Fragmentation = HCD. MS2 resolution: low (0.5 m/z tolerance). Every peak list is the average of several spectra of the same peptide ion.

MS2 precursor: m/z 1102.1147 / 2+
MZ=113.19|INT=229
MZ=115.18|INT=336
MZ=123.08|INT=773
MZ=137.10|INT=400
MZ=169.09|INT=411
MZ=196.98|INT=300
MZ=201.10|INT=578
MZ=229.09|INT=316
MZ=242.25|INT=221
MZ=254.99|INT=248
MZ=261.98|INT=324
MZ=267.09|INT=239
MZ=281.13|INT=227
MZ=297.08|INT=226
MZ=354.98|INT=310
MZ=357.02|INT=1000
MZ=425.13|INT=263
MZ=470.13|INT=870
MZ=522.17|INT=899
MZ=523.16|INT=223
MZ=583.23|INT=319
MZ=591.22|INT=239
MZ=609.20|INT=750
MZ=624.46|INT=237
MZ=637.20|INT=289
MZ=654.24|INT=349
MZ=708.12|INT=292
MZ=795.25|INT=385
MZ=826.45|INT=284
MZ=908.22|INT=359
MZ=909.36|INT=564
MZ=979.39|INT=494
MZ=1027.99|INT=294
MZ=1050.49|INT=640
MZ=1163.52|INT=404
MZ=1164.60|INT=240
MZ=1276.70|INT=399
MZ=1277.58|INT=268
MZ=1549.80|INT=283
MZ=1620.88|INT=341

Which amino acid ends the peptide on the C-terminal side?
Lysine, K.

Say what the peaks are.
357.02 = b(3); 522.17 = y(4); 470.13 = b(4); 609.20 = y(5); 1050.49 = y(10); 201.10 = a(2); 909.36 = b(9)-H2O; 979.39 = y(9); 1163.52 = y(11); 1276.70 = y(12); 795.25 = y(7); 908.22 = y(8); 654.24 = b(6); 1620.88 = y(16); 261.98 = y(2); 583.23 = b(5); 229.09 = b(2); 708.12 = y(6); 637.20 = b(6)-NH3; 1549.80 = y(15); 1277.58 = y(12) isotope; 425.13 = y(3); 1164.60 = y(11) isotope; 591.22 = y(5)-H2O; 523.16 = y(4) isotope

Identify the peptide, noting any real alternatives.
DLQLIASSVLLAALSVSPYDK
Posterior probability: 99%
Competing matches: none close

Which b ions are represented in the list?
b2, b3, b4, b5 and b6.

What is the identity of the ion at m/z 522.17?
Assignment for m/z 522.17: y(4), i.e. the last 4 residues (PYDK), charge 1+.

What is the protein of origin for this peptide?
Eukaryotic translation initiation factor 3 subunit A (TIF3A1, Q9XHR2), residues 315 to 335.

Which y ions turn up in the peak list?
y2, y3, y4, y5, y6, y7, y8, y9, y10, y11, y12, y15 and y16.